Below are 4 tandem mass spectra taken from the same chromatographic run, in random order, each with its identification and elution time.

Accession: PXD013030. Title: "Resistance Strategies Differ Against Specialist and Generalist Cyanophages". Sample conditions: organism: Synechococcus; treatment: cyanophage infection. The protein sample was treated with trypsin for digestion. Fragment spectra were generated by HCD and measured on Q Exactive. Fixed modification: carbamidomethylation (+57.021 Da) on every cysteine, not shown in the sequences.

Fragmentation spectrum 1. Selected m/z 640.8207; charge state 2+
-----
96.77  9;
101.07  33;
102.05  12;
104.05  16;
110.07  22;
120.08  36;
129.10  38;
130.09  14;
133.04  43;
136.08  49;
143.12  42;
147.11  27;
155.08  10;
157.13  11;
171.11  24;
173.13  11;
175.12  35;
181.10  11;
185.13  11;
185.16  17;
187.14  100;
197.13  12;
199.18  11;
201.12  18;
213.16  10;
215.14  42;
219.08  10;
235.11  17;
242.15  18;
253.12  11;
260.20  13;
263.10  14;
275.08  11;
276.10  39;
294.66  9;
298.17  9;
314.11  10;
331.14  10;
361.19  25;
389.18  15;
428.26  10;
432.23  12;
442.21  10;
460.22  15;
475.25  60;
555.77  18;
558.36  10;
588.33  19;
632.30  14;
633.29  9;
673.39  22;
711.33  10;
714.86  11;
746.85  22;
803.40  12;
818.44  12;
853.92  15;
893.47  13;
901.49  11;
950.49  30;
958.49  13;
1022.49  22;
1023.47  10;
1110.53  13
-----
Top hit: GLCGGYN(deam)ANIIK
Confidence: fairly high
Peaks accounted for:
129.10: y1-H2O
130.09: y1-NH3
133.04: imm C(cam)
136.08: imm Y
143.12: a2
147.11: y1
171.11: b2
260.20: y2
275.08: int CGG
331.14: b3
555.77: y10²⁺
558.36: y5
632.30: parent-NH3²⁺
673.39: y6
893.47: y8
950.49: y9
1110.53: y10
RT (min): 131.7

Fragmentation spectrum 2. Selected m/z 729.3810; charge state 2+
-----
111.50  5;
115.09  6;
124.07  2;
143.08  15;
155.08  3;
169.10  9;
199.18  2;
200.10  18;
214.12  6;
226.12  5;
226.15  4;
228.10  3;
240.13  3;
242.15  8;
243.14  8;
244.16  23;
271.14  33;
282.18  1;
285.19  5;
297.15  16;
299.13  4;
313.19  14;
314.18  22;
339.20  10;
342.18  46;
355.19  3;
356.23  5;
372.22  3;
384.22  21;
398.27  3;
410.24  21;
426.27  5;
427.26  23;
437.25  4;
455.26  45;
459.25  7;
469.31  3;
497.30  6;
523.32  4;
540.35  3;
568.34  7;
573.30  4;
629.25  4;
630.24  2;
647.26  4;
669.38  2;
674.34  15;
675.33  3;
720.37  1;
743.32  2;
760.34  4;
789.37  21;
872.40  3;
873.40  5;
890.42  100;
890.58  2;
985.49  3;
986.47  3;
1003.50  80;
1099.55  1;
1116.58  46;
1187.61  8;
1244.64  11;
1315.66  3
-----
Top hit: AAAGALITN(deam)TNSQPK
Confidence: high
Peaks accounted for:
115.09: a2
143.08: b2
200.10: int AAG
214.12: b3
226.12: int QP
226.15: y2-H2O
242.15: int GAL
243.14: a4
244.16: y2
271.14: b4
313.19: int AGAL
314.18: a5
342.18: b5
355.19: y3-NH3
372.22: y3
427.26: a6
437.25: b6-H2O
455.26: b6
459.25: y4
540.35: a7
568.34: b7
573.30: y5
674.34: y6
720.37: parent-H2O²⁺
789.37: y7
872.40: y8-H2O
890.42: y8
985.49: y9-H2O
986.47: y9-NH3
1003.50: y9
1116.58: y10
1187.61: y11
1244.64: y12
RT (min): 98.5

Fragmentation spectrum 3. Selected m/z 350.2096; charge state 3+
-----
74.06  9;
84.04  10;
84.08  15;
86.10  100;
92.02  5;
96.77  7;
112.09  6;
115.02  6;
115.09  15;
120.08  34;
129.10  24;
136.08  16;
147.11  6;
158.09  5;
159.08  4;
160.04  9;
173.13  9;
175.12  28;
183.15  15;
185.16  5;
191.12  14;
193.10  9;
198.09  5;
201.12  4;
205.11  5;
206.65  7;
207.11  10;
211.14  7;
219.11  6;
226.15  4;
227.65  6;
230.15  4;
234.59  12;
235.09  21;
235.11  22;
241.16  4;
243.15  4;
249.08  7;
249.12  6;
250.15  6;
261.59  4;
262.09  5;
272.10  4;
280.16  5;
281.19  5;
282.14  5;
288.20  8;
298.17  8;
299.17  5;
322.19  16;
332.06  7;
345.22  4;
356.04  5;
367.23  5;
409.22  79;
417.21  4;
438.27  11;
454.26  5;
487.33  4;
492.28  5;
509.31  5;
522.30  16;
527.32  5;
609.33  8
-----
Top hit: TKPLSLSFR
Confidence: high
Peaks accounted for:
74.06: a1
84.08: imm K-NH3
86.10: imm L/I
112.09: imm R-NH3
120.08: imm F
158.09: y1-NH3
173.13: int LS-CO
175.12: y1
183.15: int PL-CO
201.12: int LS
205.11: y3²⁺
207.11: int SF-CO
211.14: int PL
226.15: int KP
230.15: b2
235.11: int SF
280.16: int PLS-H2O
298.17: int PLS
322.19: y2
409.22: y3
509.31: b5-H2O
522.30: y4
527.32: b5
609.33: y5
RT (min): 121.5

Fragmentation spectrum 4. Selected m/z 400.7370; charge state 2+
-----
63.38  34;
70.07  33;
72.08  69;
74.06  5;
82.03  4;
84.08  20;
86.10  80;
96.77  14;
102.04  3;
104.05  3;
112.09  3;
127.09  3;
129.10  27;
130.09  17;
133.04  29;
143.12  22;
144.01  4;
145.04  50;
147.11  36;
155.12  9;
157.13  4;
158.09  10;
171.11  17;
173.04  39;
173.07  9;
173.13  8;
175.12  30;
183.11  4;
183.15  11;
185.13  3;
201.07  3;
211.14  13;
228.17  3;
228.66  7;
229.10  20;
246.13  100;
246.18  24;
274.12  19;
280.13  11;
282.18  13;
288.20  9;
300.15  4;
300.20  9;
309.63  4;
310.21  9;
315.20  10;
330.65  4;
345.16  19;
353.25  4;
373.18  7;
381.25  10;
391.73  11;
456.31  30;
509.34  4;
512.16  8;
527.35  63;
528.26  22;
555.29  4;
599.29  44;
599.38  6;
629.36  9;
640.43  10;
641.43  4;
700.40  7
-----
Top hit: CLAPIVK
Confidence: fairly high
Peaks accounted for:
70.07: imm P
72.08: imm V
84.08: imm K-NH3
86.10: imm L/I
129.10: y1-H2O
130.09: y1-NH3
133.04: a1
147.11: y1
157.13: int LA-CO
183.15: int PI-CO
185.13: int LA
211.14: int PI
228.17: y2-H2O
228.66: y4²⁺
246.13: a2
246.18: y2
274.12: b2
282.18: int LAP
310.21: int PIV
345.16: b3
381.25: int APIV
391.73: parent-H2O²⁺
456.31: y4
527.35: y5
555.29: b5
640.43: y6
RT (min): 95.6